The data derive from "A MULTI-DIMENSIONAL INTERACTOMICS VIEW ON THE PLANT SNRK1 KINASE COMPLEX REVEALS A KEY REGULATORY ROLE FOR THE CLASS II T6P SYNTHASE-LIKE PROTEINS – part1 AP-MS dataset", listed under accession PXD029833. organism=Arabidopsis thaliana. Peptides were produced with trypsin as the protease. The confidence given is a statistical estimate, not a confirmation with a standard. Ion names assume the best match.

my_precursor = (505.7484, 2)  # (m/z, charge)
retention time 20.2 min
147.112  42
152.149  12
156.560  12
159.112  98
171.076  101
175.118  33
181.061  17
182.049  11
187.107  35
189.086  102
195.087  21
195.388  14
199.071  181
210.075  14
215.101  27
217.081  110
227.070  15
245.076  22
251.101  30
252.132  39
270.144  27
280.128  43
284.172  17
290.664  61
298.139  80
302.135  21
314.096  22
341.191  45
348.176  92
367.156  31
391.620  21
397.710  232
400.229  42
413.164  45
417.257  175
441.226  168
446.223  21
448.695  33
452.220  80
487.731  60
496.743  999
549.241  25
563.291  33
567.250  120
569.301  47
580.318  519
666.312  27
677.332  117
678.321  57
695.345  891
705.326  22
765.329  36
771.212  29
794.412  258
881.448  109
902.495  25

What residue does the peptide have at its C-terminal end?
Lysine (K).

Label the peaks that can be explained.
y1 at 147.112 | y3 at 417.257 | y4 at 580.318 | y4^2 at 290.664 | y5 at 695.345 | y5^2 at 348.176 | y6 at 794.412 | y6^2 at 397.710 | y7 at 881.448 | y7^2 at 441.226 | b2 at 217.081 | y3-NH3 at 400.229 | y4-NH3 at 563.291 | y5-H2O at 677.332 | y5-NH3 at 678.321 | b2-H2O at 199.071 | b3-H2O at 298.139 | b4-H2O at 413.164 | a2 at 189.086 | precursor-H2O^2 at 496.743 | int SV-CO at 159.112 | int SV at 187.107 | int VD at 215.101 | int SVD at 302.135 | int DYNR at 549.241

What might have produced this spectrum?
1. ESVDYNRK: 99%

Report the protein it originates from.
Mutator-like transposase (A0MEP6), residues 86 to 93; the same sequence is also encoded elsewhere (other genes: 7).

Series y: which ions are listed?
y1, y3, y4, y5, y6 and y7.

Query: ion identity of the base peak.
Ion precursor-H2O^2 is the peak at m/z 496.743: the whole peptide after loss of water.